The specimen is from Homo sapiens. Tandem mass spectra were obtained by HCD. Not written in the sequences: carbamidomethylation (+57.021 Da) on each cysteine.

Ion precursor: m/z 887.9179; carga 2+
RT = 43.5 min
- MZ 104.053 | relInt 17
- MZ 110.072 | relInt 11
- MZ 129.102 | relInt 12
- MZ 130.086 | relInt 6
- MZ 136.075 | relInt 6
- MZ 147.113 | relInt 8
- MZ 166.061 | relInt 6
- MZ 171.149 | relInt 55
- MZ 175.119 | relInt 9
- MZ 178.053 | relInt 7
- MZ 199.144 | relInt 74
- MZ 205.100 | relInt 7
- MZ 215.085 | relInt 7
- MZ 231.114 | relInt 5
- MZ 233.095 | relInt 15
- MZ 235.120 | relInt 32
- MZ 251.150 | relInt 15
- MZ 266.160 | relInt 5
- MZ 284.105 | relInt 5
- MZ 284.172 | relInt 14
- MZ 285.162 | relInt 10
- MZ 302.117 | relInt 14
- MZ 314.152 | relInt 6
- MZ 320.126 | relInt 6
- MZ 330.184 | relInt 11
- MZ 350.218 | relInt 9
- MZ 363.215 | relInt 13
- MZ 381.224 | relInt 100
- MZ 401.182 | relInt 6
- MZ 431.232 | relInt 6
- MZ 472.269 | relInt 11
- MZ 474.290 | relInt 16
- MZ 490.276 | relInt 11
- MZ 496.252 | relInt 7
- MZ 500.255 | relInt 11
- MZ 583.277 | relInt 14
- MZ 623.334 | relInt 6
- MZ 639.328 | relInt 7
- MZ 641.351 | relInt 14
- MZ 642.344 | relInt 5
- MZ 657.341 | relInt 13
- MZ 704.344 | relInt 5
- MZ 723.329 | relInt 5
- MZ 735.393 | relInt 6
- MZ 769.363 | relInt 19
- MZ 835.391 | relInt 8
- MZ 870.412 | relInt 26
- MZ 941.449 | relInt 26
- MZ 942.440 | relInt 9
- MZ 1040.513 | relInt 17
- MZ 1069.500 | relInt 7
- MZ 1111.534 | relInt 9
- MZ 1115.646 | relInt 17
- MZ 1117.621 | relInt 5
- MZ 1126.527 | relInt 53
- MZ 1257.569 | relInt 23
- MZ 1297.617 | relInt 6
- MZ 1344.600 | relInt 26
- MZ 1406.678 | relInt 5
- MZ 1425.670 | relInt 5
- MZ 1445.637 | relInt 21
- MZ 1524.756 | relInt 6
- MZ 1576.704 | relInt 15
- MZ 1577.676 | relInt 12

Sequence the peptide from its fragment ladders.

For the precursor at m/z 887.9179 in charge state 2+, the neutral mass is 1773.821 Da.

Starting from water plus a proton (19.018), the y series reads from the C-terminus:
y1 147.113: +128.095 = K
y2 284.172: +137.059 = H
y3 381.224: +97.052 = P
y4 496.252: +115.028 = D
y5 583.277: +87.025 = S
y6 769.363: +186.086 = W
y7 870.412: +101.049 = T
y8 941.449: +71.037 = A
y9 1069.500: +128.051 = Q
y10 1126.527: +57.027 = G
y11 1257.569: +131.042 = M
y12 1344.600: +87.031 = S
y13 1445.637: +101.037 = T
From the last y ion to the whole peptide (MH+): 329.19 = residues not identified by this step

b series, N-terminal end first, starting from the mass of a proton (1.007):
b2 199.144: +198.137 = possibly V + V
b3 330.184: +131.040 = M
b4 431.232: +101.048 = T

So far the sequence reads <gap 198.137>MTSMGQATWSDPHK, with masses in place of the unread parts.

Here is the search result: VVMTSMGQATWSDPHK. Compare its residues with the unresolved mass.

198.137 = VV (calculated 198.137)
The peptide's calculated mass is 1773.818 Da.

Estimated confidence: 0.99
Fragment ions: y1 +K = 147.113 | y2 +H = 284.172 | y3 +P = 381.224 | y4 +D = 496.252 | y5 +S = 583.277 | y6 +W = 769.363 | y7 +T = 870.412 | y8 +A = 941.449 | y9 +Q = 1069.500 | y10 +G = 1126.527 | y11 +M = 1257.569 | y12 +S = 1344.600 | y13 +T = 1445.637 | y13^2+ = 723.329 | b2 +VV = 199.144 | b3 +M = 330.184 | b4 +T = 431.232 | y1-H2O = 129.102 | y1-NH3 = 130.086 | y2-H2O = 266.160 | y3-H2O = 363.215 | b5-H2O = 500.255 | a2 = 171.149 | int. MT-CO = 205.100 | int. MT-H2O = 215.085 | int. VM = 231.114 | int. MT = 233.095 | int. PH = 235.120 | int. MTS-H2O = 302.117 | int. MTS = 320.126 | imm(M) = 104.053 | imm(H) = 110.072